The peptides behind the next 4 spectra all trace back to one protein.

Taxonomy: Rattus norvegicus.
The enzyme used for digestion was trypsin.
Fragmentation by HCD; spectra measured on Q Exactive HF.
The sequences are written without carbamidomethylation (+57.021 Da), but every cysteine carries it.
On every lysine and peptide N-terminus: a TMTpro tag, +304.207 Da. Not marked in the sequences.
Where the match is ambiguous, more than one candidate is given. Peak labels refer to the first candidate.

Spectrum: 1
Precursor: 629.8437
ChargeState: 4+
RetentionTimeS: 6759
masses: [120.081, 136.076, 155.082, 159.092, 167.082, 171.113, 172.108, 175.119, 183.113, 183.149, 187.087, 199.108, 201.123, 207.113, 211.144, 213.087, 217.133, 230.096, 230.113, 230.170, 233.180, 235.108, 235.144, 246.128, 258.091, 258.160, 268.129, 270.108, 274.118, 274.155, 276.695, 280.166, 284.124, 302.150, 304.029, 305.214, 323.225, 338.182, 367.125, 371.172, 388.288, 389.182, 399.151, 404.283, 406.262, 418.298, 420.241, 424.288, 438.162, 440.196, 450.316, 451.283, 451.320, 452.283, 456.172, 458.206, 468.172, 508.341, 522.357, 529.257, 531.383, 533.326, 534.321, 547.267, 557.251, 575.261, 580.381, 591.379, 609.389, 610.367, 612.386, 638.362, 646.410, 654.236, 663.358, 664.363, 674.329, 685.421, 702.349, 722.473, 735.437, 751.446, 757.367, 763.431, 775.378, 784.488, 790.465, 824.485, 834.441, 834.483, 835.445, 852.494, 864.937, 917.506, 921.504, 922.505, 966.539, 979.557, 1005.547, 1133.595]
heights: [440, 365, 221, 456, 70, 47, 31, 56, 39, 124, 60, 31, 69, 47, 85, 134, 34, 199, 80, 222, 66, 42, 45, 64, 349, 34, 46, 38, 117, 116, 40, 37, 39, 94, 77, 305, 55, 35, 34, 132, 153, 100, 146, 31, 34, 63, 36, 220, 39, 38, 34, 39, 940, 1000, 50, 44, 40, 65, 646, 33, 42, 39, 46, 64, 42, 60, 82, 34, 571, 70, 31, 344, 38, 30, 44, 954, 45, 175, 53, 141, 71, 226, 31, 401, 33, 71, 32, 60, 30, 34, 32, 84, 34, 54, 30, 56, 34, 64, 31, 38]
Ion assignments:
451.320: y1 +K
522.357: y2 +A
609.389: y3 +S
722.473: y4 +I
979.557: y6 +PC
452.283: b1 +F
664.363: b3 +PD
763.431: b4 +V
917.506: b6 +PG
591.379: y3-H2O
1133.595: b8-H2O
424.288: a1
735.437: a4
155.082: internal PG
171.113: internal TP-CO
183.113: internal VT-H2O
199.108: internal TP
201.123: internal VT
207.113: internal FS-CO
213.087: internal PD
230.096: internal PC-CO
235.108: internal FS
258.091: internal PC
274.118: internal SW
302.150: internal PGF
371.172: internal PCI
389.182: internal PGFS
458.206: internal VTPC
575.261: internal PGFSW
674.329: internal PGFSWV
120.081: imm F
159.092: imm W
305.214: tag ion
Peptide call: FPDVPGFSWVTPCISAK
Reliability: 0.99

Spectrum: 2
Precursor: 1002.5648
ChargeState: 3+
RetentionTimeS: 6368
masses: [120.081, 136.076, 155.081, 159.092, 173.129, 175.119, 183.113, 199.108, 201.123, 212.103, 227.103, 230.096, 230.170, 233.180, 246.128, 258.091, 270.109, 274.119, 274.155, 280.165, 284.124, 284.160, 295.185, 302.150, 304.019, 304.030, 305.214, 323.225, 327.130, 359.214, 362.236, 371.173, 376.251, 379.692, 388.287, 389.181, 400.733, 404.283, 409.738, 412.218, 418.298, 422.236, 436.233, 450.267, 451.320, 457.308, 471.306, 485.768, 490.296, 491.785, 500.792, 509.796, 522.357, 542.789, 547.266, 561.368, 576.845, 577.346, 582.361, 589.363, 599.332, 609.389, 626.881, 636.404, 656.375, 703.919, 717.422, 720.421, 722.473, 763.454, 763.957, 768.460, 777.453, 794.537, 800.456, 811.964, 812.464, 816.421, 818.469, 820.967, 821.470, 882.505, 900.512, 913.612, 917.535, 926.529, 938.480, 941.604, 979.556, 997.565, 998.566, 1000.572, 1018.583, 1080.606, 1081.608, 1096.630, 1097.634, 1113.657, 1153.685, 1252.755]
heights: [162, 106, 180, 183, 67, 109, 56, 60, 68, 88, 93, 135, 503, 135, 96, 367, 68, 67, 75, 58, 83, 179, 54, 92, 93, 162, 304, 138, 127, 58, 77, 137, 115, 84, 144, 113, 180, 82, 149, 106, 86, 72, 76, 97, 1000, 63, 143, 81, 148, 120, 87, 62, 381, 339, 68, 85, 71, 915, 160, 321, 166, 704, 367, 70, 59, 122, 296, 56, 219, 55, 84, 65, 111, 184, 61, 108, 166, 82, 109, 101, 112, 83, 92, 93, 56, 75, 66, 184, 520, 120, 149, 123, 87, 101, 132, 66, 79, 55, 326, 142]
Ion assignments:
451.320: y1 +K
522.357: y2 +A
609.389: y3 +S
722.473: y4 +I
882.505: y5 +C
979.556: y6 +P
1080.606: y7 +T
362.236: b1 +G
794.537: b2 +K
941.604: b3 +F
471.306: b3++
1153.685: b5 +PD
577.346: b5++
1252.755: b6 +V
626.881: b6++
703.919: b8++ +PG
777.453: b9++ +F
820.967: b10++ +S
811.964: b10-H2O++
913.612: a3
155.081: internal PG
173.129: internal VT-CO
183.113: internal VT-H2O
199.108: internal TP
201.123: internal VT
230.096: internal PC-CO
258.091: internal PC
274.119: internal SW
302.150: internal PGF
371.173: internal PCI
389.181: internal PGFS
120.081: imm F
159.092: imm W
305.214: tag ion
812.464: b10-H2O++ iso1
821.470: b10++ iso1
1081.608: y7 iso1
Peptide call: GKFPDVPGFSWVTPCISAK
Reliability: 0.99

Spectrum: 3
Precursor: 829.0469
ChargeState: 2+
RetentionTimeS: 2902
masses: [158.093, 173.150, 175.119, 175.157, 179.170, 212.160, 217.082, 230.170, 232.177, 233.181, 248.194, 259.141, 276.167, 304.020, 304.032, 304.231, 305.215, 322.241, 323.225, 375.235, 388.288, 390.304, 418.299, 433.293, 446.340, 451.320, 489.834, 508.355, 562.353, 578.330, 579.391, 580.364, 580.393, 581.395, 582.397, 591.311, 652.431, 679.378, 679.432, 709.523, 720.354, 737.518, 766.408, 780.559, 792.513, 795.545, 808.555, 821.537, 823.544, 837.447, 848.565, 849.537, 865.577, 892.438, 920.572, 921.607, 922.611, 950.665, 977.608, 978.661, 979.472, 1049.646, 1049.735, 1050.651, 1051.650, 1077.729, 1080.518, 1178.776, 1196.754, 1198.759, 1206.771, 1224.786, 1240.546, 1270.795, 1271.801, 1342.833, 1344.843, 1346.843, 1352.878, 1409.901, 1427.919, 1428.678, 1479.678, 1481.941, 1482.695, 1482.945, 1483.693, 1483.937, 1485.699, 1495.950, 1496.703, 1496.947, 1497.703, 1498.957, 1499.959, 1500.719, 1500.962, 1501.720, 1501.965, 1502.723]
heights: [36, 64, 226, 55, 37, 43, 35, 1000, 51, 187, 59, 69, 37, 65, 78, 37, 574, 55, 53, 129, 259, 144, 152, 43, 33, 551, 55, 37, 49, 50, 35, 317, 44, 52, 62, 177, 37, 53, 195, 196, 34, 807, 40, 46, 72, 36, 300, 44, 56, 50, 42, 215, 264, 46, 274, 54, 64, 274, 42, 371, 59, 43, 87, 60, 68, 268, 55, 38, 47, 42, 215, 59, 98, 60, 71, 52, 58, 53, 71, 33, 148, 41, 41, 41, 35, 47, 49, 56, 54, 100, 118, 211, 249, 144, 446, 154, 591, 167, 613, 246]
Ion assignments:
451.320: y1 +K
580.364: y2 +E
679.432: y3 +V
792.513: y4 +L
849.537: y5 +G
920.572: y6 +A
737.518: b1 +K
808.555: b2 +A
865.577: b3 +G
978.661: b4 +L
489.834: b4++
1077.729: b5 +V
1206.771: b6 +E
562.353: y2-H2O
709.523: a1
780.559: a2
950.665: a4
1049.735: a5
1178.776: a6
305.215: tag ion
Peptide call: KAGLVEK
Reliability: 0.99

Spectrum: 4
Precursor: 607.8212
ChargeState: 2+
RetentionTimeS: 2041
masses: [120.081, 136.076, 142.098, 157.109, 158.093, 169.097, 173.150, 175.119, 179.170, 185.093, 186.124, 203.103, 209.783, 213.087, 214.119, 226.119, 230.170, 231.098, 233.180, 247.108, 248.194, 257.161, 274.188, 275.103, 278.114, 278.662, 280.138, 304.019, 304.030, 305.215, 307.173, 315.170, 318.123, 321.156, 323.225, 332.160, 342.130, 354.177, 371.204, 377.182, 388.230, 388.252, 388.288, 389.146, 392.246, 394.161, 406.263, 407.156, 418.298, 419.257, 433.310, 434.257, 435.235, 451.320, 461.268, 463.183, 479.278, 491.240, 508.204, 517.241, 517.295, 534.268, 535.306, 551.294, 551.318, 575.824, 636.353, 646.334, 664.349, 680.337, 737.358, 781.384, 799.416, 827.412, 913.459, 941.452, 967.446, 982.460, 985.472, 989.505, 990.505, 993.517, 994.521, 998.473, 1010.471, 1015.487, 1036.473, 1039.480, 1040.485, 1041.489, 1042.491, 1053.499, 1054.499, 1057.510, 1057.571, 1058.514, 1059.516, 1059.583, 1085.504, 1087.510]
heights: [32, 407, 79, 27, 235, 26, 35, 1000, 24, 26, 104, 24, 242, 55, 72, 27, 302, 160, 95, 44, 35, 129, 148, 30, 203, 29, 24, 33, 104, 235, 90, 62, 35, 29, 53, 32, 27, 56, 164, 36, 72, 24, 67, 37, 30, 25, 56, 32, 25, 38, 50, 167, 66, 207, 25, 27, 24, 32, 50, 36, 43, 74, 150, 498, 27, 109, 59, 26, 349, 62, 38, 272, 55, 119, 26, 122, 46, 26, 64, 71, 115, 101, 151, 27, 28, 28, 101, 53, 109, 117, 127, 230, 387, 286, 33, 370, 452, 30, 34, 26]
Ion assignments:
175.119: y1 +R
274.188: y2 +V
388.230: y3 +N
551.294: y4 +Y
680.337: y5 +E
781.384: y6 +T
434.257: b1 +E
535.306: b2 +T
664.349: b3 +E
827.412: b4 +Y
941.452: b5 +N
157.109: y1-H2O
158.093: y1-NH3
257.161: y2-NH3
371.204: y3-NH3
534.268: y4-NH3
332.160: y5-NH3++
517.295: b2-H2O
646.334: b3-H2O
406.263: a1
636.353: a3
799.416: a4
913.459: a5
377.182: internal YNV
389.146: internal EYN-H2O
394.161: internal TEY
407.156: internal EYN
508.204: internal TEYN
136.076: imm Y
305.215: tag ion
Peptide call: ETEYNVR
Reliability: 0.99

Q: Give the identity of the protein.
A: Arginase-1 (Arg1, P07824).

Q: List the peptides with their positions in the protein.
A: KAGLVEK (33-39), ETEYNVR (42-48), GKFPDVPGFSWVTPCISAK (154-172), FPDVPGFSWVTPCISAK (156-172).

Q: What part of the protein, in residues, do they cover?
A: 33/323 residues (10%).